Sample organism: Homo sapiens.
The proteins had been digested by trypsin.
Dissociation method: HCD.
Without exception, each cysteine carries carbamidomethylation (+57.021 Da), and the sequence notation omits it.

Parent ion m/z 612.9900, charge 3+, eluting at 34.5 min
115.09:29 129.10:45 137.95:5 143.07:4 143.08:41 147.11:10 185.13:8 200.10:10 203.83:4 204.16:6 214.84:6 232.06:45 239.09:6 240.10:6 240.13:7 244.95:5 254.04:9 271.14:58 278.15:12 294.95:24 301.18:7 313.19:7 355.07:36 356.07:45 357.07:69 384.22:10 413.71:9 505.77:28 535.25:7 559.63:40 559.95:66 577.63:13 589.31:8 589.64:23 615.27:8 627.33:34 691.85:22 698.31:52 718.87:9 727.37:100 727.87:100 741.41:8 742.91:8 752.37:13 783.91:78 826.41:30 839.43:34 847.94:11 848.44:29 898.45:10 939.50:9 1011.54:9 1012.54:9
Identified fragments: 147.11 y1 +K | 278.15 y2 +M | 535.25 y4 +EQ | 698.31 y5 +Y | 826.41 y6 +K | 413.71 y6 2+ | 939.50 y7 +I | 505.77 y8 2+ +A | 627.33 y10 2+ +KD | 691.85 y11 2+ +E | 727.37 y12 2+ +A | 783.91 y13 2+ +I | 847.94 y14 2+ +Q | 589.31 y15 3+ +A | 143.08 b2 +AA | 271.14 b3 +Q | 384.22 b4 +I | 898.45 b9 | 1011.54 b10 +I | 129.10 y1-H2O | 839.43 y14-NH3 2+ | 115.09 a2 | 185.13 int IA | 200.10 int AQ | 313.19 int AQI | 727.87 y12 2+ M+1 | 1012.54 b10 M+1
Best match: AAQIAEKDAIKYEQMK
Probability: 99%
Formula: C80H133N21O26S
Monoisotopic mass: 1835.9451 Da
Explained intensity: 61%
Protein match: Meiosis-specific nuclear structural protein 1 (MNS1, Q8NEH6)
Residues: 138-153
Organism: Homo sapiens
Measured neutral mass: 1835.948 Da